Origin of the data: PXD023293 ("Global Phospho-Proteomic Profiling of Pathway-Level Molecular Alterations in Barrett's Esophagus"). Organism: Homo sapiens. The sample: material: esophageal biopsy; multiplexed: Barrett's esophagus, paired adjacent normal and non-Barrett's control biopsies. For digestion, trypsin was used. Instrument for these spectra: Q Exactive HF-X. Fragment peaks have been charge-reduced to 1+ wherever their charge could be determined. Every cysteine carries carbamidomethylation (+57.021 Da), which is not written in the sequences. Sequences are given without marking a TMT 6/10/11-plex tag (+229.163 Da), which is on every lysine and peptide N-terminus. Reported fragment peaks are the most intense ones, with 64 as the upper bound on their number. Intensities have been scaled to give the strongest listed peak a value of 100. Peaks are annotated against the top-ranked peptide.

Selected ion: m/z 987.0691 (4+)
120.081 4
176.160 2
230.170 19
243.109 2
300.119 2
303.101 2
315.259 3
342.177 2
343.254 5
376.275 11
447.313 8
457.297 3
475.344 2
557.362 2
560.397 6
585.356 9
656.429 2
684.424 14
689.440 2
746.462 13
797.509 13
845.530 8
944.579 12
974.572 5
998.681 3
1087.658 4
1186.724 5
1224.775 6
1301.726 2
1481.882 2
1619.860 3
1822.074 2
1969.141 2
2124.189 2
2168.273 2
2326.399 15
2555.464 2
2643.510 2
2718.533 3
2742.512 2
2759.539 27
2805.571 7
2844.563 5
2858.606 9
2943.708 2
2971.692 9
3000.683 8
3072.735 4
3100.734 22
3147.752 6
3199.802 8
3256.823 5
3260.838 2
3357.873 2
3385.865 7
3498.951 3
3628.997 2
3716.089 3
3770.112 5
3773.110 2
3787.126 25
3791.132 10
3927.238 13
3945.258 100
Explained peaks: imm. F = 120.081, tag ion = 230.170, internal-NQ = 243.109, a1 = 315.259, internal-NQV = 342.177, b1 = 343.254, y1 = 376.275, y2 = 447.313, b2 = 457.297, a3 = 557.362, y3 = 560.397, b3 = 585.356, a4 = 656.429, b4 = 684.424, y4 = 689.440, y5 = 746.462, b5 = 797.509, y6 = 845.530, b6 = 944.579, y7 = 974.572, y8 = 1087.658, y9 = 1186.724, b12 = 1619.860, y12 = 1822.074, y13 = 1969.141, b14 = 2124.189, y14 = 2326.399, y16 = 2555.464, y17 = 2718.533, b17-17 = 2742.512, b17 = 2759.539, y18 = 2805.571, b18 = 2858.606, a19 = 2943.708, b19 = 2971.692, a20 = 3072.735, b20 = 3100.734, b21 = 3199.802, b22 = 3256.823, a23 = 3357.873, b23 = 3385.865, b24 = 3498.951, parent = 3945.258
Match: LNQVIFPVSYNDKFYKDVLEVGELAK, 99%
PTMs: only the fixed ones
Elemental formula: C174[13C]16H298N36[15N]4O49
Theoretical neutral mass: 3944.2475 Da
Precursor error: -0.0 ppm
Explained intensity: 79%
Backbone bonds with an ion: 21 of 25
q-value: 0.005
Source protein: N-alpha-acetyltransferase 50 (NAA50, Q9GZZ1)
Measured neutral mass: 3944.247 Da
Order not shown by the fragments: P7-V8, N11-D12, Y15-D17